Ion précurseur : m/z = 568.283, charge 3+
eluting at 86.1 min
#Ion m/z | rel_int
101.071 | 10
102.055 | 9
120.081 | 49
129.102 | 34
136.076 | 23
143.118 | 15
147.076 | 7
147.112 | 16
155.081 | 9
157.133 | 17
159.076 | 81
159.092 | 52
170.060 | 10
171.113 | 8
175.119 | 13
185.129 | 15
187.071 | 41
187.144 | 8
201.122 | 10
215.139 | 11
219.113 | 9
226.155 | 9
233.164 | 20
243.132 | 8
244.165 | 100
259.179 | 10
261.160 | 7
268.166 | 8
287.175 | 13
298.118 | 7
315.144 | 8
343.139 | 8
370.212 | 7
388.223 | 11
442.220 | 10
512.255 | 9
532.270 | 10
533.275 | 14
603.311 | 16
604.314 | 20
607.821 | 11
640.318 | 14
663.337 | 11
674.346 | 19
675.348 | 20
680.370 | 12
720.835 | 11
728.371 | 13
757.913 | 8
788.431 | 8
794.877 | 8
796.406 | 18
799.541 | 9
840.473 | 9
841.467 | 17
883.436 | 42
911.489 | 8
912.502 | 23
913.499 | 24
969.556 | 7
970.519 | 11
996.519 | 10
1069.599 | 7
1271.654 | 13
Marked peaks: 175.119 [y1]; 512.255 [y4]; 640.318 [y5]; 796.406 [y7]; 883.436 [y8]; 442.220 [y8 2+]; 996.519 [y9]; 607.821 [y11 2+]; 663.337 [y12-NH3 2+]; 343.139 [b3-H2O]; 147.076 [a2]; 101.071 [immonium Q]; 102.055 [immonium E]; 120.081 [immonium F]; 159.092 [immonium W]
Match: SSWQAFISGVQAHER 0.99
Elemental formula: C75H111N23O23; Share of listed intensity explained: 25%; Bonds covered: 7 of 14; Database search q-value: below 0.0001

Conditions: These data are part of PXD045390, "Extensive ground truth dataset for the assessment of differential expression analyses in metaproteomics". enzyme=trypsin. Instrument = Orbitrap Exploris 480; fragmentation = HCD.